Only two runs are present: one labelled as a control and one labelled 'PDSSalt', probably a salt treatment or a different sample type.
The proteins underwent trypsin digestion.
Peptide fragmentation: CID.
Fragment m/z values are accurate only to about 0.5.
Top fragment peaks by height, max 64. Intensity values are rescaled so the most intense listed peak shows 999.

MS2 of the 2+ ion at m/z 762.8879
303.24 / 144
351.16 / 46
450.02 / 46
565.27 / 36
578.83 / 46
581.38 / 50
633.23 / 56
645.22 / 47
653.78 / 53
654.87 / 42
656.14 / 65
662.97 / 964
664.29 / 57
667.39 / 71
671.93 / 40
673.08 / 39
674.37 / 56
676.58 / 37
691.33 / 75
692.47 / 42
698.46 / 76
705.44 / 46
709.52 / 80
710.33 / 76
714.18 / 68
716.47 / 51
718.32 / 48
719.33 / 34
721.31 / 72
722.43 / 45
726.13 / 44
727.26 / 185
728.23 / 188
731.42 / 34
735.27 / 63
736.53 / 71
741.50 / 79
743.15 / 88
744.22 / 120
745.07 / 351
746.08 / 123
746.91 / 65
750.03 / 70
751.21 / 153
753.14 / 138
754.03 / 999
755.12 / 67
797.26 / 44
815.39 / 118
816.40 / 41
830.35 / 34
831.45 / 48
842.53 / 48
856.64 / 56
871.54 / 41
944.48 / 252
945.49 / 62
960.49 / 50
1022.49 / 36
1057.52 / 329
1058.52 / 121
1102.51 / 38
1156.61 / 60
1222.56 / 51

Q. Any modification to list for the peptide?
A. The answer is no.

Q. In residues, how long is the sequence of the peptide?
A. The peptide has 13 residues.

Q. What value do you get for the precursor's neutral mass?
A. First m/z − 1.00728, then × 2: 1523.761 Da.

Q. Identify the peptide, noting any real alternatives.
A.
* EAPAVIESYFDKR (secure, 99%)

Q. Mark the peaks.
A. 303.24 y2; 565.27 y4; 728.23 y5; 815.39 y6; 944.48 y7; 1057.52 y8; 1156.61 y9; 578.83 y9(2+); 662.97 y11(2+); 581.38 b6; 960.49 b9; 1222.56 b11; 351.16 b4-H2O; 754.03 parent-H2O(2+); 816.40 y6 M+1; 945.49 y7 M+1; 1058.52 y8 M+1